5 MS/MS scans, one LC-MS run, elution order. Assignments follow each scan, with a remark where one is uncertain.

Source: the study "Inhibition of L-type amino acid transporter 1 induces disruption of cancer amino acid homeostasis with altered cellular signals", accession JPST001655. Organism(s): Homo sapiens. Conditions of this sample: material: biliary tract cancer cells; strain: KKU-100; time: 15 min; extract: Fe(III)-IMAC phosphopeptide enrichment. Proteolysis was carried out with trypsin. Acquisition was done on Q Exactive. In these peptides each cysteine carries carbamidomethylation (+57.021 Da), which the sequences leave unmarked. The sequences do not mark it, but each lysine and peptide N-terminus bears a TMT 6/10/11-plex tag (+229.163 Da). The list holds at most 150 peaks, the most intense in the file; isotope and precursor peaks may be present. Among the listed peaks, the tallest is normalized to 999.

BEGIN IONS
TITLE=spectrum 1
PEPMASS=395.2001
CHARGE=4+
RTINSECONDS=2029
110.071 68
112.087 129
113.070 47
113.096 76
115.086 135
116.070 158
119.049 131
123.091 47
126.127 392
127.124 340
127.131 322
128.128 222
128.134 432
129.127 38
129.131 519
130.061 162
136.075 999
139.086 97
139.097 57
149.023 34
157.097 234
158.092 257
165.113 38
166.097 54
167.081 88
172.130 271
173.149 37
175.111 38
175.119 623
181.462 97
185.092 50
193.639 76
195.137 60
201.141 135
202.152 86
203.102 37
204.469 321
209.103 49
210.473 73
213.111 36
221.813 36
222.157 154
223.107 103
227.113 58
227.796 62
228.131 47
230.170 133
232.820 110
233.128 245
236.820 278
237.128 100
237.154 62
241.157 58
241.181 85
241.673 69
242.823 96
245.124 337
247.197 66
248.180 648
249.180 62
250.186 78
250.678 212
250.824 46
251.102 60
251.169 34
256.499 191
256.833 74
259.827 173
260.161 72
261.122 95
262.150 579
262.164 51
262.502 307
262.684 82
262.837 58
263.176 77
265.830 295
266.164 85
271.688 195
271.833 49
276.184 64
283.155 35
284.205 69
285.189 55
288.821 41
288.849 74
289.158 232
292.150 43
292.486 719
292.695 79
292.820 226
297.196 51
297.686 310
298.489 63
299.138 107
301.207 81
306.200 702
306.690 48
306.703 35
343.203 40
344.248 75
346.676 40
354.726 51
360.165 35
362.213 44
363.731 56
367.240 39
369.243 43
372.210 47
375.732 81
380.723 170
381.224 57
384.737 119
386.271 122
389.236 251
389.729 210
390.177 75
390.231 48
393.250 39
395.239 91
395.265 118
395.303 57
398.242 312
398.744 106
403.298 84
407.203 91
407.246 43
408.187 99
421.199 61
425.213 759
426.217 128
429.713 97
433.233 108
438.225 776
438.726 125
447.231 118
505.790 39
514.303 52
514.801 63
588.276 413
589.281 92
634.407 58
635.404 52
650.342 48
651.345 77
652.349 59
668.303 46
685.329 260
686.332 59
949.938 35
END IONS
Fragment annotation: 112.087 imm. R-NH3, 126.127 reporter ion, 127.124 reporter ion, 127.131 reporter ion, 128.128 reporter ion, 128.134 reporter ion, 129.127 reporter ion, 129.131 reporter ion, 136.075 imm. Y, 157.097 internal PS-CO, 158.092 y1-NH3, 167.081 internal PS-H2O, 175.119 y1, 181.462 b2+++, 185.092 internal PS, 193.639 b1++, 213.111 y3++, 223.107 internal YS-CO, 230.170 cleaved tag, 233.128 internal PY-CO, 237.128 b3+++, 245.124 y2-NH3, 251.102 internal YS, 261.122 internal PY, 262.150 y2, 262.684 b2-H2O++, 263.176 b2-NH3++, 271.688 b2++, 298.489 b5+++, 306.200 b3-H3PO4++, 306.703 b3-H3PO4++ isotope, 346.676 b3-NH3++, 354.726 b4-H3PO4++, 386.271 b1, 398.242 b5-H3PO4++, 398.744 b5-H3PO4++ isotope, 407.203 y3-H2O, 408.187 y3-NH3, 425.213 y3, 426.217 y3 isotope, 438.225 b5-H2O++, 438.726 b5-H2O++ isotope, 447.231 b5++, 588.276 y4, 589.281 y4 isotope, 668.303 y5-NH3, 685.329 y5, 686.332 y5 isotope
Likeliest peptide: RRS(ph)PSPYYSR - 95%
Theoretical neutral mass: 1576.7714 Da
Bonds covered: 8 of 9

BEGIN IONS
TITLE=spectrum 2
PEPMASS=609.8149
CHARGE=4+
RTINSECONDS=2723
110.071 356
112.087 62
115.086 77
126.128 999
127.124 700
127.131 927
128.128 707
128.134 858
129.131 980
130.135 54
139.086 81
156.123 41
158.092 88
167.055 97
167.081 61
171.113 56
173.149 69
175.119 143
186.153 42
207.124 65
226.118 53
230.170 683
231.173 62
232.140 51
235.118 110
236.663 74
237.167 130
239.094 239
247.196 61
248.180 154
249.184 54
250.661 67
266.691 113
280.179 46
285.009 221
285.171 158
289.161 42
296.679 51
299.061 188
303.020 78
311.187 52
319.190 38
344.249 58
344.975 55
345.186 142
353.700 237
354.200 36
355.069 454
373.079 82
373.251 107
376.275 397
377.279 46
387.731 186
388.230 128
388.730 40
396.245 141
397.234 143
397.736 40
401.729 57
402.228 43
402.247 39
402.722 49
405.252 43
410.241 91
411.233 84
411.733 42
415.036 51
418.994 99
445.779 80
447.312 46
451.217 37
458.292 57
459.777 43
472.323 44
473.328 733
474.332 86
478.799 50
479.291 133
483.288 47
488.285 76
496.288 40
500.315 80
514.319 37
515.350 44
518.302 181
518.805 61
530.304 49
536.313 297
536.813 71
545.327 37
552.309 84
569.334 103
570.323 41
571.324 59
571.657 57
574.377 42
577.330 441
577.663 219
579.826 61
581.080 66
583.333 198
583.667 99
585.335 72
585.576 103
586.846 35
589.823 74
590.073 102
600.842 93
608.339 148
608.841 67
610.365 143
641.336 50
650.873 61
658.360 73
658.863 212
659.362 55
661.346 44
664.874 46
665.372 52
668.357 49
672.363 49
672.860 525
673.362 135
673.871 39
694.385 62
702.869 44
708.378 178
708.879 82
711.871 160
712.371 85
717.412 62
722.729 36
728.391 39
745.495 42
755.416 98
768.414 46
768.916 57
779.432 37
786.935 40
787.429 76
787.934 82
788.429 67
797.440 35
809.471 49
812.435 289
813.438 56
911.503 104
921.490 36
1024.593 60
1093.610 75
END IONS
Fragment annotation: 110.071 imm. H, 112.087 imm. R-NH3, 126.128 reporter ion, 127.124 reporter ion, 127.131 reporter ion, 128.128 reporter ion, 128.134 reporter ion, 129.131 reporter ion, 130.135 reporter ion, 230.170 cleaved tag, 231.173 cleaved tag isotope, 250.661 b3++, 266.691 y2++, 285.171 b4-H3PO4++, 376.275 y1, 377.279 y1 isotope, 451.217 b6++, 472.323 a3, 483.288 b3-NH3, 500.315 b3, 515.350 y2-NH3, 518.302 y7++, 518.805 y7++ isotope, 569.334 b4-H3PO4, 668.357 y11++, 711.871 y12++, 712.371 y12++ isotope, 717.412 y4-NH3, 768.414 y13++, 768.916 y13++ isotope
Likeliest peptide: GRGS(ph)PHLSGAGDTSISDRK - 98%
Theoretical neutral mass: 2435.2324 Da
Bonds covered: 7 of 18

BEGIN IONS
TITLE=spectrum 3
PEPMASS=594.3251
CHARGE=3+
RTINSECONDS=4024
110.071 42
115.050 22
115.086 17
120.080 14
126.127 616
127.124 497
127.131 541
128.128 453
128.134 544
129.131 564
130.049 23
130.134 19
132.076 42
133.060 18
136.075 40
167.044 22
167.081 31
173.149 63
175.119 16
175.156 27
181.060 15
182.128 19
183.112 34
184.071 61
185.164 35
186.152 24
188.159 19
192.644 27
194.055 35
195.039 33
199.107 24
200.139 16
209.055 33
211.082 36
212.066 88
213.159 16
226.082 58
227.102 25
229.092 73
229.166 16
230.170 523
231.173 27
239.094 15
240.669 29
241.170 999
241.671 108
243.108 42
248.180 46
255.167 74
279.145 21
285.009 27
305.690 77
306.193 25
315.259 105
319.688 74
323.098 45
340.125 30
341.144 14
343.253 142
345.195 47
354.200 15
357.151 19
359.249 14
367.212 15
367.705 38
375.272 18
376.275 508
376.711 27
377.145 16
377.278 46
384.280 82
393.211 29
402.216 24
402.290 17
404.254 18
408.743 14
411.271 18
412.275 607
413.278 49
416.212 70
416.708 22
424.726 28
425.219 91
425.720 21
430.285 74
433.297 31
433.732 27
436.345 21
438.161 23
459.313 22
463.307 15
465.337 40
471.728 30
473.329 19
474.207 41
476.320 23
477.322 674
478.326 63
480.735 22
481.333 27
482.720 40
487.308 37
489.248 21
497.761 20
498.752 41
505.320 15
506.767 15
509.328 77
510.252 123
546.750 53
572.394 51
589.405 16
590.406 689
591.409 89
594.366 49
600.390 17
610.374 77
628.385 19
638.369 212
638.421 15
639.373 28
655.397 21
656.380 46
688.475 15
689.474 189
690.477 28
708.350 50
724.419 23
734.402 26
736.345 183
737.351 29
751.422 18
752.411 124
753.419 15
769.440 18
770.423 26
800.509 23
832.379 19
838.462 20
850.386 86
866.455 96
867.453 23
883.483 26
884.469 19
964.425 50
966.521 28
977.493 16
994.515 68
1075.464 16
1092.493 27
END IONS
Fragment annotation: 126.127 reporter ion, 127.124 reporter ion, 127.131 reporter ion, 128.128 reporter ion, 128.134 reporter ion, 129.131 reporter ion, 130.134 reporter ion, 185.164 internal VL-CO, 199.107 internal PE-CO, 213.159 internal VL, 227.102 internal PE, 229.092 internal NN, 230.170 cleaved tag, 231.173 cleaved tag isotope, 243.108 internal NQ, 315.259 a1, 341.144 internal PEN, 343.253 b1, 357.151 internal NNQ, 359.249 y1-NH3, 376.275 y1, 377.278 y1 isotope, 412.275 b2-H3PO4, 413.278 b2-H3PO4 isotope, 459.313 y2-H2O, 477.322 y2, 478.326 y2 isotope, 509.328 b3-H3PO4, 510.252 b2, 572.394 y3-H2O, 590.406 y3, 591.409 y3 isotope, 638.369 b4-H3PO4, 639.373 b4-H3PO4 isotope, 689.474 y4, 690.477 y4 isotope, 708.350 a4, 736.345 b4, 737.351 b4 isotope, 752.411 b5-H3PO4, 753.419 b5-H3PO4 isotope, 800.509 y5-NH3, 832.379 b5-H2O, 850.386 b5, 866.455 b6-H3PO4, 867.453 b6-H3PO4 isotope, 964.425 b6, 994.515 b7-H3PO4, 1075.464 b7-NH3, 1092.493 b7
Likeliest peptide: LS(ph)PENNQVLTK - 99%
Theoretical neutral mass: 1779.9538 Da
Bonds covered: 9 of 10

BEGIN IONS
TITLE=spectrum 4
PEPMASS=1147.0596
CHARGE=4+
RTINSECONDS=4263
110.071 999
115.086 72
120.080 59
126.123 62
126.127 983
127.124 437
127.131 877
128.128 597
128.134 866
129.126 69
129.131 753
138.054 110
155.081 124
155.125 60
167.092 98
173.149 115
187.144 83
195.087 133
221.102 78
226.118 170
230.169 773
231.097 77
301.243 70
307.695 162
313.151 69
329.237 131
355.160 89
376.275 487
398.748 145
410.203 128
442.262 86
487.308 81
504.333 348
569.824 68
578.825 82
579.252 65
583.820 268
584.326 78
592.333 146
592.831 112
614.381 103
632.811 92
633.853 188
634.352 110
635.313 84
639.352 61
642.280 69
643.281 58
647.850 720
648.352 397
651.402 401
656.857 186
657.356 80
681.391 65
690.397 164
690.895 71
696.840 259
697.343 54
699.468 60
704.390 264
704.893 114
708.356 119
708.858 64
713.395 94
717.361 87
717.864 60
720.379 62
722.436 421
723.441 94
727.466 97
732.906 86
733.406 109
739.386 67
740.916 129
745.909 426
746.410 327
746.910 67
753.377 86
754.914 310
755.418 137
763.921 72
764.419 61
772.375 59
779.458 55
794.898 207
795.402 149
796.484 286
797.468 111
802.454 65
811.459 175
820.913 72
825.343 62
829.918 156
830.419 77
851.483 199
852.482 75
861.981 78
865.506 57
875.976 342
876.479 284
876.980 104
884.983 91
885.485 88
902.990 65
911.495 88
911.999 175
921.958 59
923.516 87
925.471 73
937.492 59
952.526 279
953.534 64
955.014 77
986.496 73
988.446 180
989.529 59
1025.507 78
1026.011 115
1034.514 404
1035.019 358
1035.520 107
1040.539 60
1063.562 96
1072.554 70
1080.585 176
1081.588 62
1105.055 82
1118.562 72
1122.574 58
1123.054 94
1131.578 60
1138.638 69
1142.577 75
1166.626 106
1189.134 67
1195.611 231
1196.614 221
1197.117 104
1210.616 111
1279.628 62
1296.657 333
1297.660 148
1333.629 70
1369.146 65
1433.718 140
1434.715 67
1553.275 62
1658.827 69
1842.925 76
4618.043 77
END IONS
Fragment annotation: 110.071 imm. H, 120.080 imm. F, 126.123 reporter ion, 126.127 reporter ion, 127.124 reporter ion, 127.131 reporter ion, 128.128 reporter ion, 128.134 reporter ion, 129.126 reporter ion, 129.131 reporter ion, 155.081 internal GP, 167.092 internal GH-CO, 195.087 internal GH, 226.118 internal PQ, 230.169 cleaved tag, 231.097 internal TE, 301.243 a1, 307.695 b3++, 313.151 internal SPQ, 329.237 b1, 355.160 internal PEQ, 376.275 y1, 398.748 b5-H3PO4++, 410.203 internal PSPQ, 442.262 b6-H3PO4++, 487.308 y2-NH3, 504.333 y2, 579.252 internal PQHTD, 583.820 b9-H3PO4++, 584.326 b9-H3PO4++ isotope, 614.381 b3, 632.811 b9++, 647.850 b10-H3PO4++, 648.352 b10-H3PO4++ isotope, 651.402 y3, 696.840 b10++, 697.343 b10++ isotope, 699.468 a4, 704.390 b11-H3PO4++, 704.893 b11-H3PO4++ isotope, 708.356 y10-H2O++, 708.858 y10-H2O++ isotope, 717.361 y10++, 717.864 y10++ isotope, 722.436 y4, 723.441 y4 isotope, 727.466 b4, 753.377 b11++, 754.914 b12-H3PO4++, 755.418 b12-H3PO4++ isotope, 794.898 b12-H2O++, 795.402 b12-H2O++ isotope, 796.484 b5-H3PO4, 811.459 b13-H3PO4++, 820.913 y12-H2O++, 829.918 y12++, 830.419 y12++ isotope, 851.483 y5, 852.482 y5 isotope, 875.976 b14-H3PO4++, 876.479 b14-H3PO4++ isotope, 876.980 b14-H3PO4++ 2nd isotope, 911.495 b15-H3PO4++, 911.999 b15-H3PO4++ isotope, 921.958 y14++, 952.526 y6, 953.534 y6 isotope, 955.014 b16-H3PO4++, 1025.507 y17-H2O++, 1026.011 y17-NH3++, 1034.514 y17++, 1035.019 y17++ isotope, 1035.520 y17++ 2nd isotope, 1063.562 y7-NH3, 1080.585 y7, 1081.588 y7 isotope, 1122.574 precursor-H3PO4++++, 1166.626 b9-H3PO4, 1195.611 y8, 1196.614 y8 isotope, 1210.616 b21-H3PO4++, 1279.628 y9-NH3, 1296.657 y9, 1297.660 y9 isotope, 1333.629 y23++, 1369.146 y24++, 1433.718 y10, 1434.715 y10 isotope, 1658.827 y12, 1842.925 y14
Likeliest peptide: VERLS(ph)SGPEQITLEASSTEGHPGAPSPQHTDQTEAFQK - 65%; else VERLSS(ph)GPEQITLEASSTEGHPGAPSPQHTDQTEAFQK - 35%
Too few site-determining ions to place the modification firmly.

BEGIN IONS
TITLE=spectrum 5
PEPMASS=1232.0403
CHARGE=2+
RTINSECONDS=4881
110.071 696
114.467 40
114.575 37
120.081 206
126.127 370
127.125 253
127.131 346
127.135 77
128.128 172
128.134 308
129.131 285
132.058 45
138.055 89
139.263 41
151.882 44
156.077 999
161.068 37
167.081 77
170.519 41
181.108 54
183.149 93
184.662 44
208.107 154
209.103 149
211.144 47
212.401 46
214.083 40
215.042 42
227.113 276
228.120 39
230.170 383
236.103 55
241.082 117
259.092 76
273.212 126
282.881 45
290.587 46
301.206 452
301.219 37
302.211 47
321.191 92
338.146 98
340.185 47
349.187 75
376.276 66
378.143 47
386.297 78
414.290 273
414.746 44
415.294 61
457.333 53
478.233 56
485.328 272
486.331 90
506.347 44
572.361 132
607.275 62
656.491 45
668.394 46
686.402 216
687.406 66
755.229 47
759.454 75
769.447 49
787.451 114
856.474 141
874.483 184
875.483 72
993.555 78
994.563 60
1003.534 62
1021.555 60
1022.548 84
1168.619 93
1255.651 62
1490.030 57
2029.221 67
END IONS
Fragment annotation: 110.071 imm. H, 120.081 imm. F, 126.127 reporter ion, 127.125 reporter ion, 127.131 reporter ion, 127.135 reporter ion, 128.128 reporter ion, 128.134 reporter ion, 129.131 reporter ion, 156.077 y1, 183.149 internal PI-CO, 209.103 y2-H2O, 211.144 internal PI, 227.113 y2, 230.170 cleaved tag, 241.082 internal EE-H2O, 259.092 internal EE, 273.212 a1, 301.206 b1, 302.211 b1 isotope, 338.146 y3-H2O, 340.185 internal PIE, 378.143 internal S(ph)PI, 386.297 a2, 414.290 b2, 415.294 b2 isotope, 457.333 a3, 485.328 b3, 486.331 b3 isotope, 572.361 b4, 668.394 b5-H2O, 686.402 b5, 687.406 b5 isotope, 759.454 a6, 769.447 b6-H2O, 787.451 b6, 856.474 b7-H2O, 874.483 b7, 875.483 b7 isotope, 993.555 a8, 994.563 a8 isotope, 1003.534 b8-H2O, 1021.555 b8, 1168.619 b9, 1255.651 b10
Likeliest peptide: ALASNTSFFSGCS(ph)PIEEEAH - 95%
Theoretical neutral mass: 2462.0664 Da
Bonds covered: 12 of 19